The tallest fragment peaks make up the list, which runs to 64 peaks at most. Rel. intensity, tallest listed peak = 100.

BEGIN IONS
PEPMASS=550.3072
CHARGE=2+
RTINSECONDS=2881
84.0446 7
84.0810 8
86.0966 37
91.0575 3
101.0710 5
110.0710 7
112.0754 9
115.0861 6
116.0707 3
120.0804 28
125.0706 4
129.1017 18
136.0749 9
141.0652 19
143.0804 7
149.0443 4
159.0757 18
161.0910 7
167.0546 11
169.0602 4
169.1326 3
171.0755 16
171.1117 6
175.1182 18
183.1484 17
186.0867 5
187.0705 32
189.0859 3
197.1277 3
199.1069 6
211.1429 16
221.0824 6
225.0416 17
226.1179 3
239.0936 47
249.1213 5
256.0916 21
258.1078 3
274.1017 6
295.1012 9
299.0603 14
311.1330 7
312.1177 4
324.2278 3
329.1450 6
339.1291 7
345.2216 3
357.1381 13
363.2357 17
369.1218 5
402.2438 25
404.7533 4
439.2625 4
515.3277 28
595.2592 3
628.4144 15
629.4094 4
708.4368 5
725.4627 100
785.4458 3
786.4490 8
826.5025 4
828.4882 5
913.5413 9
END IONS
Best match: ADSTPLLGGIR - almost certain
Modified residues: none
Elemental formula: C47H82N14O16
Mass error: -3.2 ppm
Intensity explained: 58%
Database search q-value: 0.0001
Taxon: Nitrospira moscoviensis
Fragment ions: 175.1182 -> y1, 345.2216 -> y3, 402.2438 -> y4, 515.3277 -> y5, 628.4144 -> y6, 725.4627 -> y7, 363.2357 -> y7(2+), 826.5025 -> y8, 913.5413 -> y9, 187.0705 -> b2, 274.1017 -> b3, 708.4368 -> y7-NH3, 404.7533 -> y8-H2O(2+), 169.0602 -> b2-H2O, 256.0916 -> b3-H2O, 357.1381 -> b4-H2O, 159.0757 -> a2, 161.0910 -> internal ST-CO, 171.0755 -> internal ST-H2O, 171.1117 -> internal LG, 183.1484 -> internal PL-CO, 189.0859 -> internal ST, 199.1069 -> internal TP, 211.1429 -> internal PL, 324.2278 -> internal PLL, 86.0966 -> L/I immonium

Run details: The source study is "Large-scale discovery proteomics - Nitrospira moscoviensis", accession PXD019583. organism=Nitrospira moscoviensis. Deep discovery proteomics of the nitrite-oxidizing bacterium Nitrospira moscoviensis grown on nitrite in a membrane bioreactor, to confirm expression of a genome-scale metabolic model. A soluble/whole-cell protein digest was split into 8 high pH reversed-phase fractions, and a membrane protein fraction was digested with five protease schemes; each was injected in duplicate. Sample details: run type: fraction series; strain: M-1; genome: NZ_CP011801.1; material: cells; medium: NOB mineral salts medium with nitrite; setting: membrane bioreactor, steady state; extract: soluble protein fraction, high pH reversed-phase fractionated; fraction: high pH fraction 4. Digestion: trypsin. Instrument | Q Exactive.